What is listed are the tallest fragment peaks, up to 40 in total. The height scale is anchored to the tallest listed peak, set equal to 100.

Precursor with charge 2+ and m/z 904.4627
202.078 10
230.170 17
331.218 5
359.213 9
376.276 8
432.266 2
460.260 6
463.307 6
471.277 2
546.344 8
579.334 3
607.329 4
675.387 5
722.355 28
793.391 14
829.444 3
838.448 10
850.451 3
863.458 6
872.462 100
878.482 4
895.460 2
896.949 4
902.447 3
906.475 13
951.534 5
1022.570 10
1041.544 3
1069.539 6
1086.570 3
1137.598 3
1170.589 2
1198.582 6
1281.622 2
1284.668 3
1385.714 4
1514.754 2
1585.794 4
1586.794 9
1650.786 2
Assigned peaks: {"y1 +K(+229.16)": 376.276, "y2 +S": 463.307, "y5 +YEM(+15.99)": 902.447, "y7 +AI": 1086.570, "b1 +(+229.16)-E": 359.213, "b2 +T": 460.260, "b3 +F": 607.329, "b4 +D": 722.355, "b5 +A": 793.391, "b6 +I": 906.475, "b7 +Y": 1069.539, "b8 +E": 1198.582, "y3-CH4SO": 546.344, "y4-CH4SO": 675.387, "y5-CH4SO": 838.448, "y6-CH4SO": 951.534, "y7-CH4SO": 1022.570, "y8-CH4SO": 1137.598, "y9-CH4SO": 1284.668, "y10-CH4SO": 1385.714, "b9-CH4SO": 1281.622, "a1": 331.218, "a2": 432.266, "a3": 579.334, "a6": 878.482, "a7": 1041.544, "a8": 1170.589, "precursor-CH4SO++": 872.462, "precursor-H2O++": 895.460, "whole tag": 230.170}
Candidate: (+229.16)-ETFDAIYEM(+15.99)SK(+229.16) (secure)
Mods: a TMT 6/10/11-plex tag on the N-terminus, oxidation on M9 and a TMT 6/10/11-plex tag on K11; Elemental formula: C75[13C]8H128N14[15N]2O26S; Intensity explained: 87%; Order not fixed by the main ion series: none

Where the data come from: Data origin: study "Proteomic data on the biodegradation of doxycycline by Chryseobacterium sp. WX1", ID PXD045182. The sample was prepared from Chryseobacterium sp. P567. Recorded for this sample: strain: WX1; material: cells; time: 24 h; medium: doxycycline degradation medium. The peptides come from proteins digested with trypsin. Run on Orbitrap Exploris 480, fragmented with HCD.